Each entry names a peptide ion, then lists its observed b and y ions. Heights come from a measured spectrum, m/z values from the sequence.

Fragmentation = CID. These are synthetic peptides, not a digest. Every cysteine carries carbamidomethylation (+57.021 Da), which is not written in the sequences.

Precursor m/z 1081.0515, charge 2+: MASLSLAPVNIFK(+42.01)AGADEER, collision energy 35
433.204 ... 3 y3
548.231 ... 3 y4
603.317 ... 2 b6
619.268 ... 2 y5
646.318 ... 2 y11²⁺
674.354 ... 7 b7
676.290 ... 15 y6
744.378 ... 3 y13²⁺
747.327 ... 20 y7
779.897 ... 3 y14²⁺
870.475 ... 2 b9
879.955 ... 1 y16²⁺
917.432 ... 12 y8
936.497 ... 2 y17²⁺
980.013 ... 1 y18²⁺
1064.501 ... 18 y9
1097.602 ... 2 b11
1177.585 ... 4 y10
1244.671 ... 2 b12
1291.628 ... 13 y11
1390.696 ... 1 y12
1414.776 ... 3 b13
1485.813 ... 3 b14
1487.749 ... 100 y13
1558.786 ... 23 y14
1613.872 ... 1 b16
1671.870 ... 4 y15
1758.902 ... 3 y16

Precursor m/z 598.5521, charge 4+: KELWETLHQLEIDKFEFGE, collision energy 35
205.082 ... 4 y2
352.150 ... 4 y3
469.914 ... 3 b11³⁺
492.737 ... 4 y8²⁺
557.308 ... 2 b4
583.304 ... 3 b9²⁺
628.261 ... 2 y5
637.672 ... 1 b15³⁺
639.846 ... 6 b10²⁺
680.686 ... 11 b16³⁺
704.367 ... 17 b11²⁺
712.021 ... 2 y17³⁺
729.709 ... 76 b17³⁺
748.716 ... 100 b18³⁺
756.356 ... 2 y6
760.909 ... 8 b12²⁺
818.422 ... 8 b13²⁺
853.425 ... 2 y14²⁺
871.383 ... 5 y7
984.467 ... 3 y8

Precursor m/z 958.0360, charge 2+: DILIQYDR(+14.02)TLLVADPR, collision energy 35
272.172 ... 9 y2
783.472 ... 3 y7
900.523 ... 3 y15²⁺
1054.637 ... 2 y9
1528.873 ... 2 b13
1643.900 ... 100 b14

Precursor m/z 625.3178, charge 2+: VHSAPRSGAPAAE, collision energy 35
219.098 ... 4 y2
237.135 ... 35 b2
324.167 ... 7 b3
379.693 ... 4 y8²⁺
387.187 ... 18 y4
395.204 ... 4 b4
432.228 ... 1 b9²⁺
458.225 ... 4 y5
480.754 ... 4 b10²⁺
507.254 ... 11 y11²⁺
515.246 ... 4 y6
516.273 ... 28 b11²⁺
551.791 ... 100 b12²⁺
575.784 ... 33 y12²⁺
602.278 ... 4 y7
648.358 ... 2 b6
735.390 ... 1 b7
758.379 ... 1 y8
792.411 ... 2 b8
855.432 ... 35 y9
863.448 ... 33 b9
926.469 ... 21 y10
1013.501 ... 87 y11
1031.538 ... 5 b11
1102.575 ... 6 b12

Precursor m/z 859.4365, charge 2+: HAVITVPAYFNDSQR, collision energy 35
308.172 ... 4 b3
390.210 ... 3 y3
421.256 ... 5 b4
522.303 ... 4 b5
619.279 ... 2 y5
621.372 ... 25 b6
766.348 ... 4 y6
790.907 ... 2 y14²⁺
929.411 ... 2 y7
952.525 ... 1 b9
1000.448 ... 2 y8
1097.501 ... 100 y9
1099.594 ... 2 b10
1196.569 ... 11 y10
1297.617 ... 19 y11
1328.663 ... 2 b12
1410.701 ... 15 y12
1509.770 ... 11 y13
1580.807 ... 1 y14

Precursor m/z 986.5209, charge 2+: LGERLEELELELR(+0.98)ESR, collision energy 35
300.155 ... 1 b3
391.194 ... 84 y3
456.257 ... 14 b4
470.759 ... 2 b8²⁺
535.280 ... 3 b9²⁺
548.279 ... 6 y4
569.341 ... 5 b5
656.343 ... 4 b11²⁺
661.363 ... 28 y5
698.383 ... 80 b6
702.354 ... 1 y11²⁺
712.885 ... 5 b12²⁺
790.405 ... 10 y6
827.426 ... 90 b7
836.947 ... 38 y13²⁺
899.465 ... 7 b15²⁺
901.468 ... 8 y14²⁺
903.489 ... 31 y7
929.979 ... 4 y15²⁺
940.510 ... 13 b8
1032.532 ... 7 y8
1069.552 ... 82 b9
1145.616 ... 34 y9
1182.636 ... 16 b10
1274.659 ... 22 y10
1311.679 ... 100 b11
1403.701 ... 6 y11
1424.763 ... 21 b12
1516.785 ... 9 y12
1581.848 ... 4 b13
1710.891 ... 28 b14
1797.923 ... 4 b15

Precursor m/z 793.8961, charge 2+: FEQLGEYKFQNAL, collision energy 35
277.118 ... 3 b2
317.182 ... 5 y3
405.177 ... 13 b3
445.241 ... 4 y4
498.245 ... 3 b8²⁺
518.261 ... 14 b4
535.269 ... 3 y9²⁺
571.779 ... 2 b9²⁺
575.282 ... 6 b5
591.811 ... 6 y10²⁺
592.309 ... 6 y5
635.809 ... 4 b10²⁺
655.841 ... 18 y11²⁺
692.830 ... 26 b11²⁺
704.325 ... 21 b6
720.404 ... 47 y6
728.349 ... 100 b12²⁺
867.388 ... 37 b7
883.467 ... 26 y7
995.483 ... 11 b8
1012.510 ... 16 y8
1069.531 ... 53 y9
1142.552 ... 11 b9
1182.615 ... 14 y10
1270.610 ... 25 b10
1310.674 ... 4 y11
1384.653 ... 1 b11

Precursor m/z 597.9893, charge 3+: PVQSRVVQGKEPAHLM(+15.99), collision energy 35
197.128 ... 7 b2
244.120 ... 2 y4²⁺
279.137 ... 15 y2
284.664 ... 6 b5²⁺
325.187 ... 5 b3
334.198 ... 8 b6²⁺
383.732 ... 5 b7²⁺
412.219 ... 3 b4
416.196 ... 5 y3
421.215 ... 4 y7²⁺
447.761 ... 11 b8²⁺
449.726 ... 13 y8²⁺
476.272 ... 5 b9²⁺
487.233 ... 2 y4
513.755 ... 8 y9²⁺
540.320 ... 33 b10²⁺
563.290 ... 9 y10²⁺
568.320 ... 13 b5
584.286 ... 43 y5
604.841 ... 8 b11²⁺
612.824 ... 3 y11²⁺
653.367 ... 2 b12²⁺
667.389 ... 6 b6
688.886 ... 8 b13²⁺
690.874 ... 4 y12²⁺
713.329 ... 18 y6
734.390 ... 20 y13²⁺
757.415 ... 100 b14²⁺
766.457 ... 47 b7
798.420 ... 99 y14²⁺
813.957 ... 83 b15²⁺
841.424 ... 6 y7
847.954 ... 29 y15²⁺
894.516 ... 15 b8
898.445 ... 19 y8
951.537 ... 6 b9
1026.504 ... 1 y9
1079.632 ... 1 b10

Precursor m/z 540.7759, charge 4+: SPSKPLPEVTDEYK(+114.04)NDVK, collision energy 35
185.092 ... 12 b2
239.801 ... 2 y5³⁺
246.181 ... 56 y2
249.140 ... 1 b5²⁺
272.124 ... 2 b3
305.682 ... 8 b6²⁺
337.170 ... 2 y7³⁺
354.208 ... 9 b7²⁺
359.198 ... 11 y5²⁺
361.208 ... 4 y3
375.512 ... 3 y8³⁺
400.219 ... 8 b4
409.195 ... 10 y9³⁺
418.729 ... 19 b8²⁺
440.730 ... 25 y6²⁺
442.217 ... 6 y10³⁺
468.263 ... 28 b9²⁺
475.251 ... 27 y4
485.232 ... 2 y11³⁺
497.272 ... 8 b5
505.251 ... 25 y7²⁺
517.583 ... 95 y12³⁺
555.277 ... 2 y13³⁺
562.765 ... 15 y8²⁺
576.301 ... 34 b11²⁺
587.628 ... 5 y14³⁺
600.632 ... 5 b15³⁺
610.356 ... 47 b6
613.288 ... 26 y9²⁺
630.327 ... 9 y15³⁺
638.974 ... 87 b16³⁺
640.822 ... 21 b12²⁺
659.337 ... 100 y16³⁺
662.823 ... 33 y10²⁺
671.997 ... 6 b17³⁺
691.688 ... 15 y17³⁺
707.409 ... 3 b7
717.389 ... 18 y5
722.354 ... 8 b13²⁺
727.344 ... 14 y11²⁺
775.870 ... 48 y12²⁺
832.412 ... 1 y13²⁺
836.451 ... 11 b8
843.423 ... 19 b14²⁺
880.452 ... 18 y6
900.444 ... 3 b15²⁺
935.520 ... 5 b9
957.958 ... 11 b16²⁺
1009.495 ... 1 y7
1036.567 ... 1 b10

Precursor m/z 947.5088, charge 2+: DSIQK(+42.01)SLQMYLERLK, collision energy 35
416.298 ... 20 y3
444.209 ... 4 b4
545.341 ... 23 y4
597.339 ... 5 y9²⁺
614.314 ... 10 b5
618.800 ... 2 b10²⁺
640.855 ... 10 y10²⁺
658.425 ... 21 y5
675.342 ... 5 b11²⁺
701.346 ... 15 b6
725.908 ... 17 y11²⁺
739.863 ... 2 b12²⁺
789.937 ... 15 y12²⁺
814.430 ... 7 b7
817.914 ... 9 b13²⁺
821.488 ... 30 y6
846.479 ... 14 y13²⁺
874.456 ... 14 b14²⁺
889.995 ... 100 y14²⁺
952.528 ... 10 y7
1073.530 ... 11 b9
1080.587 ... 40 y8
1193.671 ... 28 y9
1236.593 ... 7 b10
1280.703 ... 66 y10
1349.677 ... 3 b11
1450.809 ... 19 y11
1478.720 ... 3 b12
1578.867 ... 7 y12
1634.821 ... 16 b13
1747.905 ... 12 b14

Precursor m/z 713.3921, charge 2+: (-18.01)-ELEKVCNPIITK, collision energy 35
225.123 ... 9 b2
248.160 ... 29 y2
343.216 ... 4 y6²⁺
361.245 ... 26 y3
423.231 ... 3 y7²⁺
428.205 ... 3 b7²⁺
472.765 ... 17 y8²⁺
474.329 ... 1 y4
476.731 ... 5 b8²⁺
482.261 ... 5 b4
533.273 ... 8 b9²⁺
536.813 ... 27 y9²⁺
571.381 ... 26 y5
581.329 ... 57 b5
589.816 ... 5 b10²⁺
601.334 ... 10 y10²⁺
640.339 ... 24 b11²⁺
685.424 ... 21 y6
741.360 ... 9 b6
845.455 ... 100 y7
855.403 ... 33 b7
944.523 ... 51 y8
952.456 ... 2 b8
1065.540 ... 62 b9
1072.618 ... 3 y9
1178.624 ... 62 b10
1279.672 ... 17 b11

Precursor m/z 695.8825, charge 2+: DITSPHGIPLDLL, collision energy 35
229.118 ... 3 b2
245.186 ... 3 y2
326.158 ... 3 b6²⁺
330.166 ... 2 b3
360.213 ... 1 y3
411.211 ... 1 b8²⁺
439.261 ... 4 y8²⁺
459.738 ... 2 b9²⁺
516.280 ... 4 b10²⁺
531.303 ... 1 y10²⁺
570.350 ... 52 y5
573.793 ... 20 b11²⁺
581.827 ... 19 y11²⁺
630.335 ... 100 b12²⁺
651.310 ... 2 b6
821.415 ... 59 b8
918.468 ... 2 b9
974.567 ... 4 y9
1031.552 ... 8 b10
1061.599 ... 7 y10
1146.579 ... 19 b11
1162.647 ... 3 y11
1259.663 ... 3 b12

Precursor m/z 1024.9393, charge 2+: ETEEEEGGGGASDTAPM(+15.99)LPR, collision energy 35
385.256 ... 3 y3
489.183 ... 2 b4
532.291 ... 2 y4
566.277 ... 2 y11²⁺
629.344 ... 100 y5
700.381 ... 15 y6
747.268 ... 4 b6
780.852 ... 1 y16²⁺
801.429 ... 14 y7
804.289 ... 3 b7
845.373 ... 5 y17²⁺
861.311 ... 2 b8
909.894 ... 7 y18²⁺
916.456 ... 11 y8
918.332 ... 8 b9
960.418 ... 6 y19²⁺
975.354 ... 3 b10
1003.488 ... 18 y9
1046.391 ... 7 b11
1074.525 ... 4 y10
1131.546 ... 12 y11
1133.423 ... 5 b12
1188.568 ... 9 y12
1245.589 ... 9 y13
1248.450 ... 9 b13
1302.611 ... 20 y14
1349.498 ... 8 b14
1420.535 ... 55 b15
1431.653 ... 8 y15
1560.696 ... 3 y16
1664.623 ... 4 b17
1777.707 ... 9 b18
1874.760 ... 1 b19

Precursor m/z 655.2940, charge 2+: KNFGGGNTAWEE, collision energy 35
243.145 ... 3 b2
277.103 ... 23 y2
390.214 ... 4 b3
447.235 ... 4 b4
463.182 ... 35 y3
504.257 ... 5 b5
517.246 ... 16 b10²⁺
534.219 ... 10 y4
581.767 ... 98 b11²⁺
635.267 ... 7 y5
675.321 ... 9 b7
749.310 ... 1 y6
776.369 ... 13 b8
806.332 ... 3 y7
847.406 ... 70 b9
863.353 ... 4 y8
920.374 ... 11 y9
1033.485 ... 100 b10
1067.443 ... 9 y10
1162.528 ... 25 b11
1181.486 ... 2 y11